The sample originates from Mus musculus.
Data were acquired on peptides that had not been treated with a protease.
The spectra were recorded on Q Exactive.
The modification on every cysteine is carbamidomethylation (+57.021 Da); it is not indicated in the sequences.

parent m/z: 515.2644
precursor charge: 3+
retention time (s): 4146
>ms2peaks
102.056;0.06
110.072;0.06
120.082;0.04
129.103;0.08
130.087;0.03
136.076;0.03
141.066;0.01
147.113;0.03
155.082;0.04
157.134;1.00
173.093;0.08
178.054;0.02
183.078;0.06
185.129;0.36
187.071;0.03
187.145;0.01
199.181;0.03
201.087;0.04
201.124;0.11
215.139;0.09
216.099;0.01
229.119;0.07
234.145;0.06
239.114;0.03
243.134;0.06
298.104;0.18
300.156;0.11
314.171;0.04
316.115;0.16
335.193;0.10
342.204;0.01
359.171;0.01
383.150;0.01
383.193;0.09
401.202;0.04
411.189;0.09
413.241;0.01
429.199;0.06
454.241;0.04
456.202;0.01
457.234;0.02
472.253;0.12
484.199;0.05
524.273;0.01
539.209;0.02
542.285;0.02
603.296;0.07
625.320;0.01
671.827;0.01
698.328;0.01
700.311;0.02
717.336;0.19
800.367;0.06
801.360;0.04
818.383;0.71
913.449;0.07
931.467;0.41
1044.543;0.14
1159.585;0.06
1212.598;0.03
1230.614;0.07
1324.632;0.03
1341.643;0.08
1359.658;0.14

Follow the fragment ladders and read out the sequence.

The precursor ion at m/z 515.2644 carries charge 3+, so its neutral mass is 1542.771 Da.

y series, C-terminal end first, starting from the mass of water plus a proton (19.018):
y1 147.113: +128.095 = K
y2 234.145: +87.032 = S
y3 335.193: +101.048 = T
y4 472.253: +137.060 = H
y5 603.296: +131.043 = M
y6 717.336: +114.040 = N
y7 818.383: +101.047 = T
y8 931.467: +113.084 = L/I
y9 1044.543: +113.076 = L/I
y10 1159.585: +115.042 = D
y11 1230.614: +71.029 = A
y12 1359.658: +129.044 = E
The gap from the last y ion to the whole peptide (MH+) is 184.12, which corresponds to a gap (could be A + L/I, in either order)

Reading from the N-terminal end, the b series starts at a proton (1.007):
b2 185.129: +184.122 = a gap (could be A + L/I, in either order)
b3 314.171: +129.042 = E

Sequence with mass gaps: <184.122>EADLLTNMHTSK. L = Leu or Ile.

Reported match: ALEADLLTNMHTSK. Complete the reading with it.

184.122 Da is AL, whose residues add up to 184.121.
Peptide mass: 1542.771 Da (calculated).

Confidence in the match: 99%
Fragment matches:
102.056  immonium E
110.072  immonium H
129.103  y1-H2O
130.087  y1-NH3
147.113  y1
157.134  a2
173.093  int. EA-CO
183.078  int. EA-H2O
185.129  b2
187.071  int. AD
187.145  int. LT-CO
201.087  int. EA
201.124  int. DL-CO
215.139  int. LT
216.099  int. TN
229.119  int. DL
234.145  y2
239.114  int. HT
243.134  int. LE
298.104  int. EAD-H2O
300.156  int. ADL
314.171  b3
316.115  int. EAD
335.193  y3
342.204  int. DLL
359.171  y6^2+
383.150  int. NMH
413.241  int. ADLL
429.199  int. LEAD
454.241  y4-H2O
457.234  y8-H2O^2+
472.253  y4
484.199  int. TNMH
603.296  y5
700.311  y6-NH3
717.336  y6
800.367  y7-H2O
801.360  y7-NH3
818.383  y7
913.449  y8-H2O
931.467  y8
1044.543  y9
1159.585  y10
1212.598  y11-H2O
1230.614  y11
1341.643  y12-H2O
1359.658  y12